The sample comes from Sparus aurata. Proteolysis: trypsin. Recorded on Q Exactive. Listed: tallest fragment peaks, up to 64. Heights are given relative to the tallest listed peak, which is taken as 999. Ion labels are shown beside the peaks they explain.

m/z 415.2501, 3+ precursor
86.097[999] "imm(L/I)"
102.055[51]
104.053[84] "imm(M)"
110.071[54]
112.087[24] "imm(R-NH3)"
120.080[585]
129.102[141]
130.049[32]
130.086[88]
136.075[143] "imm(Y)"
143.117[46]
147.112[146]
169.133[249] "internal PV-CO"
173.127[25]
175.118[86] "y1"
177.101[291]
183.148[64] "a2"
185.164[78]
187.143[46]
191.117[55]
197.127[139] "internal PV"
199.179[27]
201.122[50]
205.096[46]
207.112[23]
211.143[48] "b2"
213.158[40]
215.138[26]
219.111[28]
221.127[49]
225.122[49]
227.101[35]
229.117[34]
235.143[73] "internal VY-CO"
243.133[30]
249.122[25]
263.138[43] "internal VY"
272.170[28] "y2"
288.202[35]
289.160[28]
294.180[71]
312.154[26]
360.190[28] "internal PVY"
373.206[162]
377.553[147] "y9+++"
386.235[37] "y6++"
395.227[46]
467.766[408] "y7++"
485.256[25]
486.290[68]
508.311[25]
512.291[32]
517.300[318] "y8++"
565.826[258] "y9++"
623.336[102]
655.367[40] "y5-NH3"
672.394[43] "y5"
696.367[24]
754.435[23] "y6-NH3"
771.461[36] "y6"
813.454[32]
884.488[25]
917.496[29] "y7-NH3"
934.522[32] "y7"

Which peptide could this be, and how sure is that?
IPVYVMIRPR
Confidence in the match: 99%